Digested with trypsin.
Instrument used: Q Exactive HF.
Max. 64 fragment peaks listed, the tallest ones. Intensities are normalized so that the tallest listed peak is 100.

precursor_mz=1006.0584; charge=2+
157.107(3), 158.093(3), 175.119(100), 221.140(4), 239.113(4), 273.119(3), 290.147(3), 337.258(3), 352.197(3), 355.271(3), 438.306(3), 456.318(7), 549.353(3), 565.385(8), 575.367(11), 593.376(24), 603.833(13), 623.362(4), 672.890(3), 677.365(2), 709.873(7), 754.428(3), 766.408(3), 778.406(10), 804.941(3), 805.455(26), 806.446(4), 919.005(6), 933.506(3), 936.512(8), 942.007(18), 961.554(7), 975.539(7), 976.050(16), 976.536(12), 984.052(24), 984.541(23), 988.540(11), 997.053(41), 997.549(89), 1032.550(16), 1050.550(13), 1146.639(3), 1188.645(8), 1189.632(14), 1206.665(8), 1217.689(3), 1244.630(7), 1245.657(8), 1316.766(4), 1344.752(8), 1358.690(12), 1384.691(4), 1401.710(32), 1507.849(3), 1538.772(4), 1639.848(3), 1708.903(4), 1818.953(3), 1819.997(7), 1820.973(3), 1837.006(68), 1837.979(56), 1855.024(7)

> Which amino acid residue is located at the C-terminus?
Arginine [R].

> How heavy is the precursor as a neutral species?
2010.102 Da, where the mass equals 2 times (m/z − 1.00728).

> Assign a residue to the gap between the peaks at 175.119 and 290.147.
The residue matching the gap of 115.028 is aspartate (D), residue mass 115.027.

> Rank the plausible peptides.
KLLTHPDRNGIVYTLDR - 0.99

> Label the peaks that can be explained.
157.11 = y1-H2O, 158.09 = y1-NH3, 175.12 = y1, 239.11 = int. TH, 273.12 = y2-NH3, 290.15 = y2, 337.26 = b3-H2O, 352.20 = int. LTH, 355.27 = b3, 438.31 = b4-H2O, 456.32 = b4, 565.39 = a5, 575.37 = b5-H2O, 593.38 = b5, 603.83 = y10^2+, 623.36 = b11^2+, 672.89 = b12^2+, 709.87 = y12^2+, 754.43 = b13^2+, 766.41 = y6, 778.41 = y13^2+, 804.94 = b14^2+, 805.46 = b7, 919.01 = b16^2+, 933.51 = y16-NH3^2+, 936.51 = y8, 942.01 = y16^2+, 961.55 = b8, 997.05 = p-H2O^2+, 997.55 = p-NH3^2+, 1032.55 = y9-H2O, 1050.55 = y9, 1188.65 = y10-H2O, 1189.63 = y10-NH3, 1206.67 = y10, 1344.75 = b12, 1401.71 = y12-NH3, 1507.85 = b13, 1538.77 = y13-NH3, 1639.85 = y14-NH3, 1818.95 = b16-H2O, 1820.00 = b16-NH3, 1837.01 = b16

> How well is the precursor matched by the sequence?
We calculate m/z 1006.0578, so the error is +0.6 ppm.